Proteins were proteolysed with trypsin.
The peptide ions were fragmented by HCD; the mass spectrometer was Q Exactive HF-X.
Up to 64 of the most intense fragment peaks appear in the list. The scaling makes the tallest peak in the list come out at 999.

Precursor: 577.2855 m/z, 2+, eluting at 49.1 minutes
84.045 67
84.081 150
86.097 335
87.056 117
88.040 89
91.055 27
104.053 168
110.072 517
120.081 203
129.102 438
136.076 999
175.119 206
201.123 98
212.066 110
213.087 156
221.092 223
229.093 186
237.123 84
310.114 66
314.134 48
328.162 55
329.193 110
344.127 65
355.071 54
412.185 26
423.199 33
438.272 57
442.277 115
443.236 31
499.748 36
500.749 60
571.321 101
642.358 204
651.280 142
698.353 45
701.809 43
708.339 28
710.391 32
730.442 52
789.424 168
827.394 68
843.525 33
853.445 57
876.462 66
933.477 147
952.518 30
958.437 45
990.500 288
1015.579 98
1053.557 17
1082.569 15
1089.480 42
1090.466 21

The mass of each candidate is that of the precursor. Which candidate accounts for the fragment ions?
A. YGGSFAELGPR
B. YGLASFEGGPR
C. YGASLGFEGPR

A. Looking at matched b and y ions, we get 10 for A, 5 for B and 5 for C.

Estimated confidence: very strong
Identified fragments: 175.119 y1, 329.193 y3, 442.277 y4, 571.321 y5, 642.358 y6, 789.424 y7, 876.462 y8, 933.477 y9, 990.500 y10, 221.092 b2, 84.045 immonium E-H2O, 86.097 immonium L/I, 120.081 immonium F, 136.076 immonium Y
Probable second peptide in the scan: NNVTPDMMEEMYKK (3+, m/z 577.26): 229.093 b2, 328.162 b3, 438.272 y3, 698.353 y5, 827.394 y6, 958.437 y7, 1089.480 y8